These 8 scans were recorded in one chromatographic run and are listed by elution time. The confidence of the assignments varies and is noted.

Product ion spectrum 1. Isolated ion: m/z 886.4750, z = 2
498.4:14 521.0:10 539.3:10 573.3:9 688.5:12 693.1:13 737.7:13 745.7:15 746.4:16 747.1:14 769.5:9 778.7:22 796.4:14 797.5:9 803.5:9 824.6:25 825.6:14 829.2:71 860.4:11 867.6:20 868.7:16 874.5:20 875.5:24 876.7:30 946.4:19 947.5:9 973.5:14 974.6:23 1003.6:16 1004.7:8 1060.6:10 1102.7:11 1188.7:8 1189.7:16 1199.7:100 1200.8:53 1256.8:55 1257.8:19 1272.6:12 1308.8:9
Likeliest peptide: DTGNK(+57.02)PVSLDSVELIK, probability 65%
Fragment matches:
b5 573.3
y6 688.5
y12 2+ 693.1
b7 769.5
y14 2+ 778.7
y7 803.5
y15 2+ 829.2
y9 1003.6
y9 isotope 1004.7
y10 1102.7
y11 1199.7
y11 isotope 1200.8

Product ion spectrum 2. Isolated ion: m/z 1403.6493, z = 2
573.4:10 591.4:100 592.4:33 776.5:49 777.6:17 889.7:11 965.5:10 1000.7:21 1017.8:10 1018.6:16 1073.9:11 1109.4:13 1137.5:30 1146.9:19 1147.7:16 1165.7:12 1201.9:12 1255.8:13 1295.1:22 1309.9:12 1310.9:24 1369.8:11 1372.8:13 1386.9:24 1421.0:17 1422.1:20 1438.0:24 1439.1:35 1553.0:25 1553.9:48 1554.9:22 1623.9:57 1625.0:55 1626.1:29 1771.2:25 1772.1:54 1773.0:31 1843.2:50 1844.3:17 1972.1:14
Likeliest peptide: SMWEGASSEAFADQYEQLK(+57.02)PSFIK, probability 70%
Fragment matches:
b5-H2O 573.4
b5 or y5 591.4
y6 776.5
y6 isotope 777.6
y7 889.7
b9 965.5
y8-NH3 1000.7
y8 1017.8
b10-H2O 1018.6
y20 2+ 1137.5
y9 1146.9
y9 isotope 1147.7
b11-H2O 1165.7
y21 2+ 1201.9
y22 2+ 1295.1
y10 1309.9
b13 1369.8
y11-NH3 1421.0
y11 1438.0
y12 1553.0
y13 1623.9
y13 isotope 1625.0
y14 1771.2

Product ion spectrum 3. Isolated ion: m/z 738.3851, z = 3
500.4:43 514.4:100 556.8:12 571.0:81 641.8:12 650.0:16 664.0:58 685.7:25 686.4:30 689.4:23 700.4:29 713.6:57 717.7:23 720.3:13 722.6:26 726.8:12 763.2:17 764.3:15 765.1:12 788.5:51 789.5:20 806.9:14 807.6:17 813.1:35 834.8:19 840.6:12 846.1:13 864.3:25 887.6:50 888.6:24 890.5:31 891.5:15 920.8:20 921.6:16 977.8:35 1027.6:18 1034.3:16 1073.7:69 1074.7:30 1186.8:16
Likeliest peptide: DLDRAN(+0.98)GFHLWVVSDNLLK, probability 75%
Fragment matches:
b4 500.4
b9 2+ 514.4
b10 2+ 571.0
b11 2+ 664.0
b6 686.4
y6 689.4
y18 3+ 700.4
b12 2+ 713.6
b13 2+ 763.2
y7 788.5
y7 isotope 789.5
b14 2+ 806.9
b15 2+ 864.3
y8 887.6
y8 isotope 888.6
b8 890.5
b8 isotope 891.5
b17 2+ 977.8
b9 1027.6
b18 2+ 1034.3
y9 1073.7
y9 isotope 1074.7
y10 1186.8

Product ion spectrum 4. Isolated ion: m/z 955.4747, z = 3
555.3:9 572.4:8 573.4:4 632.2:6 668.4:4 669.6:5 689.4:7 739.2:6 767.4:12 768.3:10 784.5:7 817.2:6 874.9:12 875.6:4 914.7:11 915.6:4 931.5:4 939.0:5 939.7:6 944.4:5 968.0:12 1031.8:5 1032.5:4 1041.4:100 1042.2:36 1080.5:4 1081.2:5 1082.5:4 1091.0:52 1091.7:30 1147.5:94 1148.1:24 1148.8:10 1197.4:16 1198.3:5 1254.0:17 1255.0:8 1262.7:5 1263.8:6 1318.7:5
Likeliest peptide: NDENVLVFGEDVGVN(+0.98)GGVFRATEGLQK, probability 85%; else NDENVLVFGEDVGVNGGVFRATEGLQ(+0.98)K, probability 10%
Fragment matches (best match):
b5-NH3 555.3
b5 572.4
b6-NH3 668.4
y13 2+ 689.4
y14 2+ 739.2
y15 2+ or b7-NH3 767.4
b7 784.5
y16 2+ 817.2
y17 2+ 874.9
b8 931.5
y18 2+ 939.0
y20 2+ 1041.4
y21 2+ 1091.0
y22 2+ 1147.5
y10 1148.8
y24 2+ 1254.0
y12 1262.7

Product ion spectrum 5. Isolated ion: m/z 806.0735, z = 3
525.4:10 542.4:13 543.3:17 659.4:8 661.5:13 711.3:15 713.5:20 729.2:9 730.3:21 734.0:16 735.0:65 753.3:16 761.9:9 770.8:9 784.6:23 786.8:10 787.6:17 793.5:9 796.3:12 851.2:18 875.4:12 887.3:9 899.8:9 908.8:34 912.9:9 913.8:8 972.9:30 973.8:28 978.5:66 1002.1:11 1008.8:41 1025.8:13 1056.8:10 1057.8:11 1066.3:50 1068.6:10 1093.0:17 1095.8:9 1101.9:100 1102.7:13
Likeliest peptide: N(+0.98)VADAEDELHTFDALLVRSATK, probability 25%; else NVADAEDELHTFDALLVRSATK via the M+1 peak, probability 25%
Fragment matches (best match):
y6 or y12 2+ 661.5
y19 3+ 711.3
y13 2+ or b13 2+ 730.3
y20 3+ 735.0
y14 2+ 786.8
y15 2+ 851.2
y16 2+ 908.8
y17 2+ 972.9
y18 2+ 1008.8
y19 2+ 1066.3
y20 2+ 1101.9

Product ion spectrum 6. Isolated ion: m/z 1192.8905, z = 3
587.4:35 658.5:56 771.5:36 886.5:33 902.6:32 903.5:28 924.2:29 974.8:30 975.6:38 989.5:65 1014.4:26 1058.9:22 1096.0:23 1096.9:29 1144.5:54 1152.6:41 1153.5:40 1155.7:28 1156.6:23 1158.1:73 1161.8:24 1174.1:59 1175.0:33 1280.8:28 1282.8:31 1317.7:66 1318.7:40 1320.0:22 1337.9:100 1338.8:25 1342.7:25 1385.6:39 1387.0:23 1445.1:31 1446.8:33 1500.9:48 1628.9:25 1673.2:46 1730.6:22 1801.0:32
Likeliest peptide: MSDLLQDVNQQ(+0.98)LDQTAN(+0.98)TLESTDQDIANQIRG, probability 25%; else MSDLLQDVN(+0.98)QQLDQTAN(+0.98)TLESTDQDIANQIRG, probability 15%; else MSDLLQ(+0.98)DVNQQLDQTAN(+0.98)TLESTDQDIANQIRG, probability 10%; else MSDLLQDVNQ(+0.98)QLDQTAN(+0.98)TLESTDQDIANQIRG, probability 10%
Fragment matches (best match):
y5 587.4
y6 658.5
y7 771.5
y8 886.5
b8 902.6
y17 2+ 924.2
y18 2+ 974.8
y9 1014.4
y20 2+ 1096.0
b10 1144.5
y21 2+ 1152.6
b21 2+ 1174.1
y12 1317.7
y12 isotope 1318.7
y26 2+ 1445.1
y13 1446.8
b30 2+ 1673.2

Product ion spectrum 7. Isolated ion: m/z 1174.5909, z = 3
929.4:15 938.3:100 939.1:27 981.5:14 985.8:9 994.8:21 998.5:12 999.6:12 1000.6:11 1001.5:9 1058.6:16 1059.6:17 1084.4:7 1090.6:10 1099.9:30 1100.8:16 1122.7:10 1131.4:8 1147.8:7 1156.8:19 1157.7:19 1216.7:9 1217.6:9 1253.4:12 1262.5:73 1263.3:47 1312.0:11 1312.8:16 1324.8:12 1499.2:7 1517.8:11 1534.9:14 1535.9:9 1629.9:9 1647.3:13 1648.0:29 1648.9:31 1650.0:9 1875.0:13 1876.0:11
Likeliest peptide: ITVSN(+0.98)GVLNVPN(+0.98)NPIIPFIEGDGTGPDIWNAASK, probability 45%; else ITVSN(+0.98)GVLNVPNN(+0.98)PIIPFIEGDGTGPDIWNAASK, probability 25%; else ITVSN(+0.98)GVLN(+0.98)VPNNPIIPFIEGDGTGPDIWNAASK, probability 5%; else ITVSNGVLN(+0.98)VPN(+0.98)NPIIPFIEGDGTGPDIWNAASK, probability 5%
Fragment matches (best match):
y18 2+ 938.3
y19-H2O 2+ 985.8
y19 2+ 994.8
b10 998.5
y10 1058.6
y21-H2O 2+ 1090.6
y21 2+ 1099.9
y22-H2O 2+ 1147.8
y22 2+ 1156.8
y12 1216.7
y12 isotope 1217.6
y24 2+ 1262.5
b13 1324.8
y15 1517.8
b15 1534.9
b15 isotope 1535.9
b16 1648.0
b16 isotope 1648.9
y18 1875.0
y18 isotope 1876.0

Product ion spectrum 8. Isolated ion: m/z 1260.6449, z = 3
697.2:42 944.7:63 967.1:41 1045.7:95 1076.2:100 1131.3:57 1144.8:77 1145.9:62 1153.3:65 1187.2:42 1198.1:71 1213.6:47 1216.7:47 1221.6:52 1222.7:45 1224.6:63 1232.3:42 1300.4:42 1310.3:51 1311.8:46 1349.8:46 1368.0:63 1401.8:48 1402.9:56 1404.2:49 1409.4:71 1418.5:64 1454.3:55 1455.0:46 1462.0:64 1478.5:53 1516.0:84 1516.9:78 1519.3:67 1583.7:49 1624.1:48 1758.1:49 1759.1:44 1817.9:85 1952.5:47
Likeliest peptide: LN(+0.98)GGAM(+15.99)RVPTPNVSLVDLVAELN(+0.98)QEVTAEEVNAALK, probability 40%; else LN(+0.98)GGAM(+15.99)RVPTPNVSLVDLVAELNQ(+0.98)EVTAEEVNAALK, probability 10%; else LN(+0.98)GGAM(+15.99)RVPTPN(+0.98)VSLVDLVAELNQEVTAEEVNAALK, probability 10%; else LNGGAM(+15.99)RVPTPN(+0.98)VSLVDLVAELN(+0.98)QEVTAEEVNAALK, probability 10%
Fragment matches (best match):
y9 944.7
y10 1045.7
b21 2+ 1076.2
y11 1144.8
y11 isotope 1145.9
y13 1401.8
b28 2+ 1454.3
b30 2+ 1583.7
b16 1624.1

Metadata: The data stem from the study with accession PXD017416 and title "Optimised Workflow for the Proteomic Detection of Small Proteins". Sample: Bacillus subtilis subsp. subtilis str. 168. The sample: strain: 168 trp+; material: cells (intracellular proteins); extract: Lys-C digest; method: LTQ Orbitrap Elite, CID. Fragmentation type: CID. Fragments were measured at unit resolution, so match them within 0.5 m/z.